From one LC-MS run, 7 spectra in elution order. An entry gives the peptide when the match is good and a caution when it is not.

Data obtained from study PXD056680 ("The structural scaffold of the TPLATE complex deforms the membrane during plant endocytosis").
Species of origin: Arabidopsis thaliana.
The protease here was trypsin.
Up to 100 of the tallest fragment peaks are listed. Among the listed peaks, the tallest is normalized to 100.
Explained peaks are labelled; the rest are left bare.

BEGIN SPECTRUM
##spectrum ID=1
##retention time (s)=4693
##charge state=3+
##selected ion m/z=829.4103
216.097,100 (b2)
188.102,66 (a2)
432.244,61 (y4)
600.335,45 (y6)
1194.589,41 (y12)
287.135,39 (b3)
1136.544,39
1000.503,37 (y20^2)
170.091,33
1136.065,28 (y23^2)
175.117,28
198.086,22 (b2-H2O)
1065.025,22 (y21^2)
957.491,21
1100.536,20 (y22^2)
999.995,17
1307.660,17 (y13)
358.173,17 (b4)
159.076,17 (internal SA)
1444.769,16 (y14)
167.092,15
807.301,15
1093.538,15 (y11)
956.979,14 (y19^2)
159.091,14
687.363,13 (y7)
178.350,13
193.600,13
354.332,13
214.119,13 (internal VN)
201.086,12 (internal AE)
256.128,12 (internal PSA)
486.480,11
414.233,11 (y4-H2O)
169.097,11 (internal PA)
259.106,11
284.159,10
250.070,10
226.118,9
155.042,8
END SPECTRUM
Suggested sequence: (cam)-SAAAESPSAVNHLTSAFTSPAPSTK - 70%; or something unlisted - 30%
Neutral mass: 2485.209 Da

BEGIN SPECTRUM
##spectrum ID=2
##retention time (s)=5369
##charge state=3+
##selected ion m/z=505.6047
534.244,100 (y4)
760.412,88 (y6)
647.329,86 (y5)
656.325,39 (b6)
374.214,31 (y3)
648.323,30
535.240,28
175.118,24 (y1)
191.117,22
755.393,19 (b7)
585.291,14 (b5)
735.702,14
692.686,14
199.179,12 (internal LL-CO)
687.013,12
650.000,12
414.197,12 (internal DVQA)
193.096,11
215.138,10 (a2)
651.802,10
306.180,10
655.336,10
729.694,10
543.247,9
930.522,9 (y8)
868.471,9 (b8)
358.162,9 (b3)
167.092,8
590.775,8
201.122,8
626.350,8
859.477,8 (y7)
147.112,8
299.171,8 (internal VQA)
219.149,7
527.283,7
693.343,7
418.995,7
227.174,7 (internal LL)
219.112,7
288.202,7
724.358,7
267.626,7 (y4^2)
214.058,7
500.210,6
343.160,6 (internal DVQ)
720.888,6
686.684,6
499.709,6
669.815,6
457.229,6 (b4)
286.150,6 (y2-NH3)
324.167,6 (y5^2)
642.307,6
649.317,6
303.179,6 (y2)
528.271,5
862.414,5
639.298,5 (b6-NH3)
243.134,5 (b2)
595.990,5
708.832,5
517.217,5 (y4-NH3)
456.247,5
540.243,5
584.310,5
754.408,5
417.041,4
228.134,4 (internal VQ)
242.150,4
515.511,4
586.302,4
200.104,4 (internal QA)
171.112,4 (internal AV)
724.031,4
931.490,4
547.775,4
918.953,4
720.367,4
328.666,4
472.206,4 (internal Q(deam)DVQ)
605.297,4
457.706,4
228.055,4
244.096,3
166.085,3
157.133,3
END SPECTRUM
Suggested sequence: LQ(deam)DVQAVLLC(cam)AQR - 95%
Modifications: deamidation on Q2 and carbamidomethylation on C10; Precursor mass error: +0.0 ppm; Neutral mass: 1513.792 Da

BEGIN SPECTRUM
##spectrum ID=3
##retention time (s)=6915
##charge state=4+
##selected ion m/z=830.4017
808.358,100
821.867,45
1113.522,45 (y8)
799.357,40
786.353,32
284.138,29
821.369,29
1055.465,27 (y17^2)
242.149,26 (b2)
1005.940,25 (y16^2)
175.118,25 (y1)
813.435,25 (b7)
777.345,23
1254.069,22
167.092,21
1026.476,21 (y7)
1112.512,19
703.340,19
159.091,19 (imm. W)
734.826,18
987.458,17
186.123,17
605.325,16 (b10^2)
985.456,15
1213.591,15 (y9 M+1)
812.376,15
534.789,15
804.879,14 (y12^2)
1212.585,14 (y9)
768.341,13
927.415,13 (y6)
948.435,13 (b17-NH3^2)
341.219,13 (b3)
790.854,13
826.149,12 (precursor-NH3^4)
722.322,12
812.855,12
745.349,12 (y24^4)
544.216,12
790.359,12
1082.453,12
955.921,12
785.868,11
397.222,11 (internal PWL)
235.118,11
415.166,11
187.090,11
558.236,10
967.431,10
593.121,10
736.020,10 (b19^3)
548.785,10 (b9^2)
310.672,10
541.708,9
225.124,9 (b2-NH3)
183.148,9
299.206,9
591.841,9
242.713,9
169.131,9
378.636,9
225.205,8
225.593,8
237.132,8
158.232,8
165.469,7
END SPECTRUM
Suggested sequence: IQVHPTHPWLVTADDSDH(cam)VSVWNWEHR - 65%; or IQVHPTHPWLVTADDSD(cam)HVSVWNWEHR - 5%; or something unlisted - 30%
Too few site-determining ions to place the modification firmly.
Neutral mass: 3317.578 Da

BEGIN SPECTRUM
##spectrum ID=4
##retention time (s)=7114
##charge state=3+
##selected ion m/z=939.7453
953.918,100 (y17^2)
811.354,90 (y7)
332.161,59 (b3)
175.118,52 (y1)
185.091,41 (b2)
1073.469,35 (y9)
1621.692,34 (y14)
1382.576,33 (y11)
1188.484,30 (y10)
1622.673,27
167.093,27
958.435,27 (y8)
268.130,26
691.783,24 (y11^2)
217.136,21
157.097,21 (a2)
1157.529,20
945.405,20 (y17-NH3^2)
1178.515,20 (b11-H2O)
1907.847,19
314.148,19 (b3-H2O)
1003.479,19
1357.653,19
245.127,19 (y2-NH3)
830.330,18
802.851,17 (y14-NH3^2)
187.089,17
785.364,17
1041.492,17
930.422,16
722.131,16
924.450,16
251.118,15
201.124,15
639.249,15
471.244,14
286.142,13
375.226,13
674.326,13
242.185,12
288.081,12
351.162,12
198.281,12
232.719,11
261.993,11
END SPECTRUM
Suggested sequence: SPFMFDSVPSTPAAH(cam)DDFSNNSFSR - 40%; or something unlisted - 60%
Neutral mass: 2816.214 Da

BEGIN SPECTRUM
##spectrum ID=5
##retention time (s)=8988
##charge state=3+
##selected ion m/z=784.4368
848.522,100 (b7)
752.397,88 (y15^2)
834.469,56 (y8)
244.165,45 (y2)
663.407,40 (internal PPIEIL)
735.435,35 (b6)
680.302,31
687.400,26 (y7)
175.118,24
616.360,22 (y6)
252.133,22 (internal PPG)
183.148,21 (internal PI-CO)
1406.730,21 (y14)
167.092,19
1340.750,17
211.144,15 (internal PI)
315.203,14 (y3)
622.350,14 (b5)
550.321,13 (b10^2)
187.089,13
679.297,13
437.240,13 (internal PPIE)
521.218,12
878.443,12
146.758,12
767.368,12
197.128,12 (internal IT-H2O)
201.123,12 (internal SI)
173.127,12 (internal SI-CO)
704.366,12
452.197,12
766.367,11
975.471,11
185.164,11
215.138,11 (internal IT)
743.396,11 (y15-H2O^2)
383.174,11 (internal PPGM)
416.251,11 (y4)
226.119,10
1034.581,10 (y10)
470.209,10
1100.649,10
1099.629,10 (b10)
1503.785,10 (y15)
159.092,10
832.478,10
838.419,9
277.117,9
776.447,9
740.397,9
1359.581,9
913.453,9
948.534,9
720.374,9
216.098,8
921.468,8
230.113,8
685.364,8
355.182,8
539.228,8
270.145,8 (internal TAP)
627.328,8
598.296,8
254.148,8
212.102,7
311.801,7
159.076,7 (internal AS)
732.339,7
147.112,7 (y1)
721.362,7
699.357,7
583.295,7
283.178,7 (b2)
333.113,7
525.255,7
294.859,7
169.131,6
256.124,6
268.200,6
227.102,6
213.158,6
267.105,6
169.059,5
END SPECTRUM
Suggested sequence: (cam)-KPPIEILPPGMSSIFASITAPK - 55%; or KPPIE(cam)ILPPGMSSIFASITAPK - 10%; or K(cam)PPIEILPPGMSSIFASITAPK - 5%; or something unlisted - 30%
Too few site-determining ions to place the modification firmly.
Neutral mass: 2350.289 Da

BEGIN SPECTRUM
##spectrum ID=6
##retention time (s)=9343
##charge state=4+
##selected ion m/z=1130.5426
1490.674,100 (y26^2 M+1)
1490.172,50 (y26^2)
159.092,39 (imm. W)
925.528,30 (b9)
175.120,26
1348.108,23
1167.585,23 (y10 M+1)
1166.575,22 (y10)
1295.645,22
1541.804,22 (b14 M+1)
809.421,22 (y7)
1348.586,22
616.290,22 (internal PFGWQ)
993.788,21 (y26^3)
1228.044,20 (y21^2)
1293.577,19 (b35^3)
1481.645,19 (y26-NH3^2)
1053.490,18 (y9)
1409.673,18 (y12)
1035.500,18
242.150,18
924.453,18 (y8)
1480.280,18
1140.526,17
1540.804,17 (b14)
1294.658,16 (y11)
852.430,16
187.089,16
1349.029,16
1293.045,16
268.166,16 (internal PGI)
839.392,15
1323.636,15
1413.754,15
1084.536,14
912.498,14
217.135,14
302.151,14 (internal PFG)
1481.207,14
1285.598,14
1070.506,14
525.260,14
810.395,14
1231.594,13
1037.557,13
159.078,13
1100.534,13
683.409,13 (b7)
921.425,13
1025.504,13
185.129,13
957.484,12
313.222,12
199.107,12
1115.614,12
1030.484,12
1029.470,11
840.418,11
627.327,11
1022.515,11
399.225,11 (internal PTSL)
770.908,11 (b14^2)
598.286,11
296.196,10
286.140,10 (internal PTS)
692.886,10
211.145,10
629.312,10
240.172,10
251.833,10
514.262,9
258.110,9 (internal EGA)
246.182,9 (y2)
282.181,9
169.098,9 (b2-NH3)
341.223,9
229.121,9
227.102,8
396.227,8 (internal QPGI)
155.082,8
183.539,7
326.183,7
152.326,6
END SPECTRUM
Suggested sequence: GKPTSLVELPFGWQPGIQEGAADWDEDWDKLEDE(-h2o)GFTFVK - 20%; or GKPTSLVELPFGWQPGIQEGAADWDEDWDKLEDEGFT(-h2o)FVK - 15%; or GKPTSLVELPFGWQPGIQEGAADWDEDWDKLED(-h2o)EGFTFVK - 5%; or something unlisted - 60%
Too few site-determining ions to place the modification firmly.
Neutral mass: 4518.141 Da

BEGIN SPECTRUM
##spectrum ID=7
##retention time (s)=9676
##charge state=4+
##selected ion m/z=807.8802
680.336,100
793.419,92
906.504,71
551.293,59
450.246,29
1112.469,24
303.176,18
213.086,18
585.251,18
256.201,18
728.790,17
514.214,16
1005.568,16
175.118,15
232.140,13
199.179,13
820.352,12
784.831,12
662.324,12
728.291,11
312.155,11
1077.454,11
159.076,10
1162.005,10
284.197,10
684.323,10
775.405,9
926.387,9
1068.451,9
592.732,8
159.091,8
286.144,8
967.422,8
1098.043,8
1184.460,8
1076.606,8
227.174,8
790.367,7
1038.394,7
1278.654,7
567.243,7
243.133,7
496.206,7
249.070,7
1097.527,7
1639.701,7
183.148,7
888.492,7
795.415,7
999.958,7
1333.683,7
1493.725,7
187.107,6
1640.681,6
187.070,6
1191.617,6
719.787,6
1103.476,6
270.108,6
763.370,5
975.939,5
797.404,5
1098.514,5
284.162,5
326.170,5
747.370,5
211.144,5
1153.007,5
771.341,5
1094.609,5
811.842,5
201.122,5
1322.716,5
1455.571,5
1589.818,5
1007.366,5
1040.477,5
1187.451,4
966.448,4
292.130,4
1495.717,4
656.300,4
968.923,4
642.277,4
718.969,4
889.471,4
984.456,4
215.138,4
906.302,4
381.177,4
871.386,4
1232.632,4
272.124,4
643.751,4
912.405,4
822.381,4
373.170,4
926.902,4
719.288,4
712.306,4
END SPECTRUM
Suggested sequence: none found
Neutral mass: 3227.492 Da